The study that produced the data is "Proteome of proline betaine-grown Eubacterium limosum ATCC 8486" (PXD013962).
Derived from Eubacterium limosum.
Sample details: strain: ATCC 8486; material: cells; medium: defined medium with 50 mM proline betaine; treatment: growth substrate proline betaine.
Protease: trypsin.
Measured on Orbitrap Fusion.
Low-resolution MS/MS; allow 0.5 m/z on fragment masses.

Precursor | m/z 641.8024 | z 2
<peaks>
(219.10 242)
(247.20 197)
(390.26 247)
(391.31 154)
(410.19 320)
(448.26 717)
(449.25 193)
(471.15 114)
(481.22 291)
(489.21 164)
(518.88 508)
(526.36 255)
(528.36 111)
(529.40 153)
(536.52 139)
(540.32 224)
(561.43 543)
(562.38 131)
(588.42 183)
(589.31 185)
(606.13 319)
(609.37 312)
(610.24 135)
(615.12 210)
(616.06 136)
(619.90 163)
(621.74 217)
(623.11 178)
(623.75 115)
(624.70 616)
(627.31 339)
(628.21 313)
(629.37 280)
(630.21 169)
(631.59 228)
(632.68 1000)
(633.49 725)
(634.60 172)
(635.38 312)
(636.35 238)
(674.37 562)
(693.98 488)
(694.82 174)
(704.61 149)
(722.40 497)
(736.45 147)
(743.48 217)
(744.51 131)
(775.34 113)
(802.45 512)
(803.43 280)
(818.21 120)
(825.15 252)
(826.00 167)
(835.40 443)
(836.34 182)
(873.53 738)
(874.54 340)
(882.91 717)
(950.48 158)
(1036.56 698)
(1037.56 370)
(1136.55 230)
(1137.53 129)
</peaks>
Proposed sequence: N[+0.9840]MYAQIIDDAK, 0.98
Modifications: deamidation on N1
Formula: C55H87N13O20S
Theoretical neutral mass: 1281.5911 Da
Precursor mass error: -0.7 ppm
Matched intensity: 51%
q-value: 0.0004
Protein: Large ribosomal subunit protein uL18 (rplR, A0AAC9W207)
Species: Eubacterium limosum
Measured neutral mass: 1281.590 Da
Order taken from the database: N1-M2, D9-A10
Assignments: 219.10 = a2 | 247.20 = b2 | 410.19 = b3 | 448.26 = y4 | 449.25 = y4 M+1 | 481.22 = b4 | 518.88 = y9++ | 561.43 = y5 | 562.38 = y5 M+1 | 609.37 = b5 | 610.24 = b5 M+1 | 632.68 = p-H2O++ | 674.37 = y6 | 722.40 = b6 | 802.45 = y7 | 803.43 = y7 M+1 | 835.40 = b7 | 836.34 = b7 M+1 | 873.53 = y8 | 874.54 = y8 M+1 | 950.48 = b8 | 1036.56 = y9 | 1037.56 = y9 M+1 | 1136.55 = b10 | 1137.53 = b10 M+1